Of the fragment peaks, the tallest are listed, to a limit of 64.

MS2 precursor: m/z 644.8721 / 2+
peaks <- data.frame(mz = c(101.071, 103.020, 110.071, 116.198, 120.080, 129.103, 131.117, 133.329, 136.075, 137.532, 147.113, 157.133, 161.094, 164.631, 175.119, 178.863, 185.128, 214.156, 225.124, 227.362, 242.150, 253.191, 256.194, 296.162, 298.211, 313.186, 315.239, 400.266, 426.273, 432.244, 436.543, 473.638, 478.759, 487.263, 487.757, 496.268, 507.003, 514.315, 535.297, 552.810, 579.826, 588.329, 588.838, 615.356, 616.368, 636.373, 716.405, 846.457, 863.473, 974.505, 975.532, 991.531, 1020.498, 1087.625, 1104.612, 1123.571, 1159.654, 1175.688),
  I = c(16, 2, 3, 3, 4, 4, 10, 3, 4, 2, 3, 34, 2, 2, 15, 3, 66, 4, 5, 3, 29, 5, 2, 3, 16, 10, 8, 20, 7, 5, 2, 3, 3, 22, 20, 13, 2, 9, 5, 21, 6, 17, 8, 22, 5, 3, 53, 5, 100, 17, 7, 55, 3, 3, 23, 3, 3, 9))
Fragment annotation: 101.071 immonium Q, 120.080 immonium F, 157.133 a2, 175.119 y1, 185.128 b2, 214.156 internal-LQ-CO, 242.150 internal-LQ, 298.211 b3, 313.186 internal-ALQ, 400.266 y3, 426.273 b4, 432.244 y7 2+, 487.263 y8-H2O 2+, 487.757 y8-NH3 2+, 496.268 y8 2+, 514.315 y4, 552.810 y9 2+, 588.329 y10 2+, 615.356 y5, 716.405 y6, 863.473 y7, 974.505 y8-NH3, 991.531 y8, 1104.612 y9
Leading candidate: LALQFTTNPKR (high, 99%)
Formula: C58H97N17O16
Calculated monoisotopic mass: 1287.7299 Da
Precursor mass error: -0.2 ppm
Explained intensity: 81%
Backbone bonds with an ion: 9 of 10
Protein: Thyroglobulin (TG, P01266)
Residues: 456-466
Observed mass: 1287.730 Da

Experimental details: The sample analysed here came from Homo sapiens. The digestion used trypsin. Fragmentation used: HCD.